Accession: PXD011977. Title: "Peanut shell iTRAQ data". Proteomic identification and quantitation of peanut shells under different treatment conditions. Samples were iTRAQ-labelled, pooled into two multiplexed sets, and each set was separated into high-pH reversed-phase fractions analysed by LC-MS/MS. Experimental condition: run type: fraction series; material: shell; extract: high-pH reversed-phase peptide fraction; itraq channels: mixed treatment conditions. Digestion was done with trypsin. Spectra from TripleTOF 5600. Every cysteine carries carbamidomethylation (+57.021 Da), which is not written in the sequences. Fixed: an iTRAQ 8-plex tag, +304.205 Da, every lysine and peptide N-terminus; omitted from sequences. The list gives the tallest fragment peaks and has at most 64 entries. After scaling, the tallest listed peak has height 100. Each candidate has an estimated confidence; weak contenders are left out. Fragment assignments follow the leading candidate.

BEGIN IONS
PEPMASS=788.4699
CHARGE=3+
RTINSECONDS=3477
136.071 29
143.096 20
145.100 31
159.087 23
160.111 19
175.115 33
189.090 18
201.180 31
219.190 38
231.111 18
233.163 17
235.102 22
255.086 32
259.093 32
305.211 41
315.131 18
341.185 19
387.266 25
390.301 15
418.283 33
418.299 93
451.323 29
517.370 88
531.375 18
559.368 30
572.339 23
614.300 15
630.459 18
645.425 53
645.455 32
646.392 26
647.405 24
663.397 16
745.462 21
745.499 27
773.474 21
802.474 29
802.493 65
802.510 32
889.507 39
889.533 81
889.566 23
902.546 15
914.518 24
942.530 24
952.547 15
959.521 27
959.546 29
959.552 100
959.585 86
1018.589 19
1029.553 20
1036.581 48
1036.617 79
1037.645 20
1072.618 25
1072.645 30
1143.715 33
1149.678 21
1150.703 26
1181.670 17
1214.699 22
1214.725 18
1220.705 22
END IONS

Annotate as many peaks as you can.
387.266: y3 +VLR, 646.392: y6 +SAT, 745.462: y7 +V, 802.474: y8 +G, 889.507: y9 +S, 1036.581: y10 +F, 1149.678: y11 +L, 1220.705: y12 +A, 418.299: b1 +L, 517.370: b2 +V, 645.425: b3 +Q, 773.474: b4 +Q, 959.546: b6 +EG, 1072.618: b7 +L, 1214.699: b9 +AA, 942.530: b6-NH3, 390.301: a1, 315.131: int. QEG, 305.211: intact tag

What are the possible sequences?
LVQQEGLAALFSGVSATVLR 99%

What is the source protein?
Mitochondrial uncoupling protein (Ahy_Scaffold1g107511, A0A444WW58), residues 80 to 99.